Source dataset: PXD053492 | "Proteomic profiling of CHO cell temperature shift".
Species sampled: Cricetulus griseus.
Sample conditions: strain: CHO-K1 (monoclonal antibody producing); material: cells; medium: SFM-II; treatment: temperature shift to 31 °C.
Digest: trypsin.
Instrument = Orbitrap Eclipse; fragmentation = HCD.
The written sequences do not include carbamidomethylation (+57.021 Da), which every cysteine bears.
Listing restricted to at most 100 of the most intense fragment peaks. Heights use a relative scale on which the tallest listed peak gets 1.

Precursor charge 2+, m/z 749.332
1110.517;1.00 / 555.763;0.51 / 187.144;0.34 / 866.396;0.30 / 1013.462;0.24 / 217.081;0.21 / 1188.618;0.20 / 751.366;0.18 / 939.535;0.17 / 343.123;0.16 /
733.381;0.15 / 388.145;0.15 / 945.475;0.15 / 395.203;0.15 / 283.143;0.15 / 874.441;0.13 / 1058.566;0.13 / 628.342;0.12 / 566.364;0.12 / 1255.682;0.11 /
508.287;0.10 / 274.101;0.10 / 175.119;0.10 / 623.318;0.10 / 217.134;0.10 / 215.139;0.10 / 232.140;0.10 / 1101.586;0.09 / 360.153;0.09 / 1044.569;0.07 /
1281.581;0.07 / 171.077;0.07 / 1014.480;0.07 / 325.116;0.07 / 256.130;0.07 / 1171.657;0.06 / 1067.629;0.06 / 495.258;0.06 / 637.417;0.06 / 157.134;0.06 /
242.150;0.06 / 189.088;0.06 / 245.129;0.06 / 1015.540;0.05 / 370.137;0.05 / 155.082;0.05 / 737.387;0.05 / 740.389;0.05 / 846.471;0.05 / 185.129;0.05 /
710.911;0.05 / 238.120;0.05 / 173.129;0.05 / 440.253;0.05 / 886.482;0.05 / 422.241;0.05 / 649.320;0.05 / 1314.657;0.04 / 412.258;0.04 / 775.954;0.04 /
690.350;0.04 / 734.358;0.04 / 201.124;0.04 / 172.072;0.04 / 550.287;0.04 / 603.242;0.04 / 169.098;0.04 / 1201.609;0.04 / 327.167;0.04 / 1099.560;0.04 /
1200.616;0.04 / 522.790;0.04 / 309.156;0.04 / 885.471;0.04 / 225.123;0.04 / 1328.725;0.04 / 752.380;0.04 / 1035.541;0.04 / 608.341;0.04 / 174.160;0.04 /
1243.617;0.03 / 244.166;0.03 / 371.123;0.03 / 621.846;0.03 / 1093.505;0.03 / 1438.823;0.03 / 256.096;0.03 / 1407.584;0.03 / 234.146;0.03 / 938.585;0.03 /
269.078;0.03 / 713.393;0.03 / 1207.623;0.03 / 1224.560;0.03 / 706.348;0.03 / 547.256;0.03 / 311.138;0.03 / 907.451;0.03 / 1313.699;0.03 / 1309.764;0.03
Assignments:
- 175.119: y1 +R
- 232.140: y2 +G
- 395.203: y3 +Y
- 508.287: y4 +I
- 623.318: y5 +D
- 751.366: y6 +Q
- 866.396: y7 +D
- 1013.462: y8 +F
- 1110.517: y9 +P
- 555.763: y9²⁺
- 1224.560: y10 +N
- 1281.581: y11 +G
- 217.081: b2 +TD
- 274.101: b3 +G
- 388.145: b4 +N
- 256.096: b3-H2O
- 370.137: b4-H2O
- 189.088: a2
- 360.153: a4
- 172.072: int(GN)
- 217.134: int(PF-CO)
- 245.129: int(PF)
- 603.242: int(PFDQD)
ID: TDGNPFDQDIYGR 99%
PTMs: none
Elemental formula: C64H92N18O24
Calculated monoisotopic mass: 1496.6532 Da
Share of listed intensity explained: 44%
Cleavages seen: 11 of 12
Termini: one end was not made by the enzyme
Residues whose order the peaks leave open: T1-D2